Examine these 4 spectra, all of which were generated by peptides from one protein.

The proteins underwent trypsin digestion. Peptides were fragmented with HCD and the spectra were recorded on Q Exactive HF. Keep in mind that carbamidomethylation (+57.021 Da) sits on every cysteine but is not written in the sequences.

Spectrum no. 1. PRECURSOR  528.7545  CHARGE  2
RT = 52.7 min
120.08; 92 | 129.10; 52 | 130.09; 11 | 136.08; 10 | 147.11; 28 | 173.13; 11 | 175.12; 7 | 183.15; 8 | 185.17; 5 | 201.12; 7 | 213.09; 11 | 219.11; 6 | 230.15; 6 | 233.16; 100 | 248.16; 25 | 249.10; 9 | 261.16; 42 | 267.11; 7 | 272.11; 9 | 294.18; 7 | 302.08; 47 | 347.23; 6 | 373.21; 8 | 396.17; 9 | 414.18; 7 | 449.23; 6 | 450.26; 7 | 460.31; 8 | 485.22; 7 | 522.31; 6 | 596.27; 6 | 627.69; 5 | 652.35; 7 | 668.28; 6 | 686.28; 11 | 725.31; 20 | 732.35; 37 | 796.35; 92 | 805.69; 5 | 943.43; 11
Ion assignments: 120.08 is F immonium, 129.10 is y1-H2O, 130.09 is y1-NH3, 147.11 is y1, 219.11 is FA internal, 233.16 is a2, 261.16 is b2, 449.23 is y4, 596.27 is y5, 725.31 is y6, 732.35 is y7-CH4SO, 796.35 is b7, 943.43 is y8
Top hit: LFAEM(ox)STNK
Estimated probability: 0.99

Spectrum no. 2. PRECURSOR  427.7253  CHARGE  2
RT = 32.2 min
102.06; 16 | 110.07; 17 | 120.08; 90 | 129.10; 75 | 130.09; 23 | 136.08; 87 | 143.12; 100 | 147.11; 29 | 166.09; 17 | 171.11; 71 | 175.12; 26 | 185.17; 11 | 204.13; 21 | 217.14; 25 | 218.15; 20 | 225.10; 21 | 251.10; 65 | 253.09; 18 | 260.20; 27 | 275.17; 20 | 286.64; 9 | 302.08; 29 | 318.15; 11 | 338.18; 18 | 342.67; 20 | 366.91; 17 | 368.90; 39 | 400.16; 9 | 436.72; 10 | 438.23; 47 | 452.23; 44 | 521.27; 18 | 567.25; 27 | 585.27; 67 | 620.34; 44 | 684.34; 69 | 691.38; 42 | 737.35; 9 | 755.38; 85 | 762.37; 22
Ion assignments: 129.10 is y1-H2O, 130.09 is y1-NH3, 136.08 is Y immonium, 143.12 is a2, 147.11 is y1, 171.11 is b2, 204.13 is y2, 275.17 is y3, 318.15 is AVM(ox) internal, 342.67 is y6++, 438.23 is y4, 521.27 is y5-CH4SO, 585.27 is y5, 620.34 is y6-CH4SO, 684.34 is y6, 691.38 is y7-CH4SO, 755.38 is y7
Top hit: VAVM(ox)YAGK
Estimated probability: 0.99

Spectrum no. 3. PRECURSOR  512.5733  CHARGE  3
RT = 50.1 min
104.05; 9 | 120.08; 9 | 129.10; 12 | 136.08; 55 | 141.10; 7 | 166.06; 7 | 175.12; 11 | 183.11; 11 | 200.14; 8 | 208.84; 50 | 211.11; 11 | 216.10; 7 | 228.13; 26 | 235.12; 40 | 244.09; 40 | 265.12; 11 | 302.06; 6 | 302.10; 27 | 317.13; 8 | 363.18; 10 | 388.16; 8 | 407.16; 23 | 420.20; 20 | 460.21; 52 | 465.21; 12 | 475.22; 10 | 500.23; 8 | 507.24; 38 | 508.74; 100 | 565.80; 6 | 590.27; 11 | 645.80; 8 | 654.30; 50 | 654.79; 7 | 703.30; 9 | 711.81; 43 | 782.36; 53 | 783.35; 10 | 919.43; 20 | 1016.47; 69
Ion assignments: 104.05 is M immonium, 120.08 is F immonium, 136.08 is Y immonium, 175.12 is y1, 200.14 is a2, 211.11 is b2-NH3, 216.10 is NE-CO internal, 228.13 is b2, 235.12 is PH internal, 244.09 is NE internal, 363.18 is y3, 407.16 is NEY internal, 420.20 is y4, 460.21 is y8++, 500.23 is y9-NH3++, 507.24 is y5, 508.74 is y9++, 590.27 is y10++, 654.30 is y6, 654.79 is y11++, 703.30 is y12-NH3++, 711.81 is y12++, 782.36 is y7, 919.43 is y8, 1016.47 is y9
Top hit: INEYPHQFSGGMR
Estimated probability: 0.99

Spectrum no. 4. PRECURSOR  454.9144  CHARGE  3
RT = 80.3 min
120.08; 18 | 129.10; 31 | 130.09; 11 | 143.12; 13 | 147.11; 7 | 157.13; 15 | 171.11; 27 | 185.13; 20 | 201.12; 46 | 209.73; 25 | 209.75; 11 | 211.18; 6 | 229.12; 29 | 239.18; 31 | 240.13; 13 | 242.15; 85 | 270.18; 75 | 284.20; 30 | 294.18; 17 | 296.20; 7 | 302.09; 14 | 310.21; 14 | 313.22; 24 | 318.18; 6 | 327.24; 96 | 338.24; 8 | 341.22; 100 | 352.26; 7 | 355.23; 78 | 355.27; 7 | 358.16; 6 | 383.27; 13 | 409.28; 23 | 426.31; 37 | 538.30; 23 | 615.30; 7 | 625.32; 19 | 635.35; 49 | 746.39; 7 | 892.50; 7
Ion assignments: 120.08 is F immonium, 129.10 is y1-H2O, 130.09 is y1-NH3, 147.11 is y1, 201.12 is a2, 229.12 is b2, 294.18 is y2, 318.18 is y5++, 358.16 is DIE internal, 538.30 is y4, 625.32 is y10++, 635.35 is y5, 746.39 is y6-H2O
Top hit: IDIEKEPPFFK
Estimated probability: 0.99

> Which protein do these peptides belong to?
Peptide ABC transporter ATP-binding protein (BSQ49_01075, A0A3S6QMV0, Liquorilactobacillus hordei).

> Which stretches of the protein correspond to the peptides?
INEYPHQFSGGMR (149-161), VAVMYAGK (226-233), IDIEKEPPFFK (296-306), LFAEMSTNK (337-345).

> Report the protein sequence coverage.
The protein has 349 residues and they cover 41 of them (12%).